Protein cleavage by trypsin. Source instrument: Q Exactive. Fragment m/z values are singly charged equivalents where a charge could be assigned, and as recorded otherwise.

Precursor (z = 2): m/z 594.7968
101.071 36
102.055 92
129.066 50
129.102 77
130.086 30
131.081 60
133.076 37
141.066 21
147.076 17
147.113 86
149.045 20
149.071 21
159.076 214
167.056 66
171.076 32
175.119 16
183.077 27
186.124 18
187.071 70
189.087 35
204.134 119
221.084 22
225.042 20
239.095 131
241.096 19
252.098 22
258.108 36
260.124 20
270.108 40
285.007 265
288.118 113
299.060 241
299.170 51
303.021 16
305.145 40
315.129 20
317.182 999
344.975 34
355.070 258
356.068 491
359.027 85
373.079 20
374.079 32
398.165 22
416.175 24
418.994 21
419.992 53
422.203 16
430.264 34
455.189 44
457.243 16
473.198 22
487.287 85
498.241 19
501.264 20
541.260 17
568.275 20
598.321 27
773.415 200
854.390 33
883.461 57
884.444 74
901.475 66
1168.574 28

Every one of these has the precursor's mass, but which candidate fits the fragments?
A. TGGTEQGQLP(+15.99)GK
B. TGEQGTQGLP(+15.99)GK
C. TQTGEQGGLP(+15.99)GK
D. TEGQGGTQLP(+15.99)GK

Pick B, TGEQGTQGLP(+15.99)GK.

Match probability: 0.90
Matched peaks: {"101.071": "imm(Q)", "102.055": "imm(E)", "129.102": "y1-H2O", "130.086": "y1-NH3", "131.081": "a2", "141.066": "b2-H2O", "147.113": "y1", "159.076": "b2", "171.076": "internal P(+15.99)G", "186.124": "y2-H2O", "187.071": "internal GE", "204.134": "y2", "258.108": "internal EQ", "260.124": "a3", "270.108": "b3-H2O", "288.118": "b3", "299.170": "y3-H2O", "315.129": "internal GEQ", "317.182": "y3", "398.165": "b4-H2O", "416.175": "b4", "430.264": "y4", "455.189": "b5-H2O", "473.198": "b5", "487.287": "y5", "598.321": "y6-NH3", "773.415": "y8", "883.461": "y9-H2O", "884.444": "y9-NH3", "901.475": "y9"}